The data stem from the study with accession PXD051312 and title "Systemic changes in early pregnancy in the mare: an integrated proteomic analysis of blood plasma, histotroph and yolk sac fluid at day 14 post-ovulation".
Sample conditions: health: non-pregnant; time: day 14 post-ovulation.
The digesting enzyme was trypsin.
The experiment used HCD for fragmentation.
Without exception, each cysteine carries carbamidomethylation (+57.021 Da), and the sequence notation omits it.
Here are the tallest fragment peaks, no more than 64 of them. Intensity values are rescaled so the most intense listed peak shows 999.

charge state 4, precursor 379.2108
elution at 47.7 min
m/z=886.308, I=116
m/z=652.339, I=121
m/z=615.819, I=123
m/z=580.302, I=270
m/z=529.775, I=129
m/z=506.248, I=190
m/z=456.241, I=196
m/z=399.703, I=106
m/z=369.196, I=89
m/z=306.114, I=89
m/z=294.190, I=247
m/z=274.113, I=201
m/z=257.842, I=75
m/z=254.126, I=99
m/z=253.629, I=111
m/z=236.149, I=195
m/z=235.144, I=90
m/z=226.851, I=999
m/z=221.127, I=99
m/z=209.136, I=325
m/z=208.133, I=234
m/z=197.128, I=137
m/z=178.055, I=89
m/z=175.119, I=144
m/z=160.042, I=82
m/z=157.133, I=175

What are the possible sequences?
GILATFLENRHSR (confident, 99%)

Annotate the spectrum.
175.12 y1 | 399.70 y6²⁺ | 456.24 y7²⁺ | 529.78 y8²⁺ | 580.30 y9²⁺ | 615.82 y10²⁺

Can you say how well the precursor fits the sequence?
Error -1.3 ppm vs. calculated m/z 379.2113.

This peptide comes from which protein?
Serpin family A member 1 (SERPINA1, A0A5F5PRE7), residues 297 to 309.

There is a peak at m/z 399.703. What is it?
The peak at m/z 399.703 comes from y6²⁺, that is, the last 6 residues (ENRHSR), charge 2+.